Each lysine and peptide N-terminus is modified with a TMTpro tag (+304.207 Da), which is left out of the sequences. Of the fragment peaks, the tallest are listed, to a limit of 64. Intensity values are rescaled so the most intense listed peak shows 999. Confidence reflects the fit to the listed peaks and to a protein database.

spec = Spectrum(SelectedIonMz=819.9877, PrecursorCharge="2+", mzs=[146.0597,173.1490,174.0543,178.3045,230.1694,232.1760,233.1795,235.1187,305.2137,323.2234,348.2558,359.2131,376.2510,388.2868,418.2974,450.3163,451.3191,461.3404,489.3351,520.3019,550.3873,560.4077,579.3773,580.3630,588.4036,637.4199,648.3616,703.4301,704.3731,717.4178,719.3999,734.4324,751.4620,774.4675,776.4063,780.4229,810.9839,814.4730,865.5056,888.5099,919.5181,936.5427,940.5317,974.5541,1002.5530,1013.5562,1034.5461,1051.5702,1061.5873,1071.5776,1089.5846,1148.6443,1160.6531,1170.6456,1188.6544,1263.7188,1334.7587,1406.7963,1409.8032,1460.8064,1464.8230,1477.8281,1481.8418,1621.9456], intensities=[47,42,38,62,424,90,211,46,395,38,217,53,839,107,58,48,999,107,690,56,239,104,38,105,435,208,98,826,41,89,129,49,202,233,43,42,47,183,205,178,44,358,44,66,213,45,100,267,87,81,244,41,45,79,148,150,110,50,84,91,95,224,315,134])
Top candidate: ALVDANNSVK - 99%
Precursor mass error: +0.7 ppm
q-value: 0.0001
From protein: Laminin subunit alpha-3 (Lama3, Q61789)
Precursor neutral mass: 1637.961 Da
Peak annotations: 451.3191 [y1], 550.3873 [y2], 637.4199 [y3], 751.4620 [y4], 865.5056 [y5], 936.5427 [y6], 1051.5702 [y7], 1263.7188 [y9], 376.2510 [b1], 489.3351 [b2], 588.4036 [b3], 703.4301 [b4], 774.4675 [b5], 888.5099 [b6], 1002.5530 [b7], 1089.5846 [b8], 1188.6544 [b9], 734.4324 [y4-NH3], 919.5181 [y6-NH3], 1034.5461 [y7-NH3], 1071.5776 [b8-H2O], 1170.6456 [b9-H2O], 348.2558 [a1], 461.3404 [a2], 560.4077 [a3], 974.5541 [a7], 1061.5873 [a8], 1160.6531 [a9], 810.9839 [prec-H2O^2], 305.2137 [whole tag]

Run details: The biological source of the sample is Mus musculus. Experimental condition: strain: C57BL/6J; genotype: wild type; mixed in run: ages 6, 15, 24 and 30 months. The protease here was trypsin. Data acquired on Orbitrap Fusion Lumos.